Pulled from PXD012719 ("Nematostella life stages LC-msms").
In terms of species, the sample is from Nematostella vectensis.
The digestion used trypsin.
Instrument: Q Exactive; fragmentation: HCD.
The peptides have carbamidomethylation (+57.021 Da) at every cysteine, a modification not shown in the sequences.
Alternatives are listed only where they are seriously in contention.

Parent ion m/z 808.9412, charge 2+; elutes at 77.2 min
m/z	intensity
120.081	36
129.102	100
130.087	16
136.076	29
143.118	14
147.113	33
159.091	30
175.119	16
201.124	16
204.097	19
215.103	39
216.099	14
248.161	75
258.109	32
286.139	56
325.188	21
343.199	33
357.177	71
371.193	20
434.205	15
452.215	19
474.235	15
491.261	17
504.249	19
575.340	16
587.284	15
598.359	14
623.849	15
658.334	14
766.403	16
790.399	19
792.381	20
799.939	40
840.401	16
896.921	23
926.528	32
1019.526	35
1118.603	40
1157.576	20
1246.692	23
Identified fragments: y(1)-H2O = 129.102, y(2) = 248.161, y(10) = 1118.603, prec-H2O++ = 799.939, y(9) = 1019.526, a(4) = 343.199, y(1) = 147.113, b(3) = 258.109, y(11) = 1246.692, b(11) = 1157.576, b(4) = 371.193, y(1)-NH3 = 130.087, y(5) = 575.340, y(11)++ = 623.849, b(6) = 598.359
First choice: EAGIKVETVDDLVTK
Probability: 99%
Other candidates: n/a
Modifications: none | Molecular formula: C70H121N17O26 | Monoisotopic mass: 1615.8669 Da | Error: +0.6 ppm | Cleavages seen: 8 of 14 | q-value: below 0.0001 | Source protein: Electron transfer flavoprotein subunit beta (NEMVEDRAFT_v1g154387, A7TC47) | Location: 35-49 | Organism: Nematostella vectensis